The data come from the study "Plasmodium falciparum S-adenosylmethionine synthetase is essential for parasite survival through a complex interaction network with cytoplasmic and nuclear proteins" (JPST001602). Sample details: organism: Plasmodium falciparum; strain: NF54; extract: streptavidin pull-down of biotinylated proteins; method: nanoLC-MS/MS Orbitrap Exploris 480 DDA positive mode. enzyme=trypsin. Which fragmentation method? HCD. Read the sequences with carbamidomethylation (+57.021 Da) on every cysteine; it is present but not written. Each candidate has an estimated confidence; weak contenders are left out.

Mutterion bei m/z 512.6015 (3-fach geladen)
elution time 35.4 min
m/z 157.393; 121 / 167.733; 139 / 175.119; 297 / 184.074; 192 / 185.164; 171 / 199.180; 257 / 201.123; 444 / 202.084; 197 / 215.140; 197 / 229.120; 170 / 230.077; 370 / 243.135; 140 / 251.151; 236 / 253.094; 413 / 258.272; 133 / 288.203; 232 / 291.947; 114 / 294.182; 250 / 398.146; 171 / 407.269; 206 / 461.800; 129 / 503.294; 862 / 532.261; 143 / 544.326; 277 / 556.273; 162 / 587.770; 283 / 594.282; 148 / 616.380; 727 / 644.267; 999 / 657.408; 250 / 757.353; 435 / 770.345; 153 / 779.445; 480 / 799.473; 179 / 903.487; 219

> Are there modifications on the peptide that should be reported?
No modification to report.

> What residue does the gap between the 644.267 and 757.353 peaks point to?
A residue mass of 113.084, that of leucine or isoleucine (L/I), matches the observed gap of 113.086.

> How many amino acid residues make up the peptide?
Residues: 12.

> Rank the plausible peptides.
1. HDYLDIYLTNLR (prob. 0.99)

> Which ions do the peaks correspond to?
b5 at 644.27, y4 at 503.29, y5 at 616.38, y6 at 779.45, int(LD-CO) at 201.12, b6 at 757.35, b2 at 253.09, y1 at 175.12, y2 at 288.20, int(LT) at 215.14, b3-H2O at 398.15, int(LD) at 229.12